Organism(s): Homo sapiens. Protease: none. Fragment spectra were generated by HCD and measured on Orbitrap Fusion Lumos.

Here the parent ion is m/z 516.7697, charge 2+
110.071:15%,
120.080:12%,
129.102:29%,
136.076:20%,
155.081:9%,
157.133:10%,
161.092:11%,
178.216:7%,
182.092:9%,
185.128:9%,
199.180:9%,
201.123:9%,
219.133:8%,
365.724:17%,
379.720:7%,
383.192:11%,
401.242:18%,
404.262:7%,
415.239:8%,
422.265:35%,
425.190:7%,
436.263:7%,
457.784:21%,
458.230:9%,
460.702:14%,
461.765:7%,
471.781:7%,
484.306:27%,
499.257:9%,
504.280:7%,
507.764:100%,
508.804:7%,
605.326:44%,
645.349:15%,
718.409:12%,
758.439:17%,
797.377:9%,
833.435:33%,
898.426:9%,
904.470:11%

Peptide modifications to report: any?
No modification to report.

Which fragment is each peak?
219.133 [y2 +TV], 504.280 [y4 +RE], 605.326 [y5 +T], 718.409 [y6 +I], 833.435 [y7 +D], 904.470 [y8 +A], 458.230 [b8^2+], 201.123 [y2-18], 182.092 [b2-18], 797.377 [b7-17], 898.426 [b8-17], 507.764 [precursor-18^2+]

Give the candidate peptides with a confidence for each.
1. QADITRETV (99%)

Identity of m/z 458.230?
That peak, m/z 458.230, is b8^2+: the first 8 residues (QADITRET), charge 2+.

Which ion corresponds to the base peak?
The peak at m/z 507.764 is precursor-18^2+: the whole peptide after loss of water.